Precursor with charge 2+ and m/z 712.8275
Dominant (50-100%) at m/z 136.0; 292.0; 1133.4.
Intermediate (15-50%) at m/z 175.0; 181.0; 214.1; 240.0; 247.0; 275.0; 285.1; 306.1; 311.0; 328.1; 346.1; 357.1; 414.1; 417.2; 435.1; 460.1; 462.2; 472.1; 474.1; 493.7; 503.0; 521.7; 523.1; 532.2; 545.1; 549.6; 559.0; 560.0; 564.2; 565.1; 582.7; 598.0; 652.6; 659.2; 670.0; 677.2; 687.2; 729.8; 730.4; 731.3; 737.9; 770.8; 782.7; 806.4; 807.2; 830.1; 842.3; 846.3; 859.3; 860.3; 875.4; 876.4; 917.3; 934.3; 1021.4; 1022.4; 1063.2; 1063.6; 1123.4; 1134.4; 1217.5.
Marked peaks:
y1 +R 175.0
y2 +M 306.1
y3 +E 435.1
y4 +E 564.2
y5 +L 677.2
y6 +E 806.4
y7 +Q 934.3
y9 +AQ 1133.4
b2 +YQ 292.0
y7-NH3 917.3
b2-NH3 275.0
b3-NH3 346.1
b4-NH3 474.1
y9 M+1 1134.4
Best match: YQAQQELEEMR (prob. 99%)
Modified residues: none | Bonds covered: 8 of 10 | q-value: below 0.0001 | Observed mass: 1423.640 Da

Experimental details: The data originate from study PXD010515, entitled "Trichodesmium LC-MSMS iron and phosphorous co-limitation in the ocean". Material from Trichodesmium erythraeum IMS101 was analysed. Conditions of this sample: strain: IMS101. Enzyme used for proteolysis: trypsin. MS instrument: Orbitrap Fusion. The fragment scans are low resolution (about ±0.5 m/z).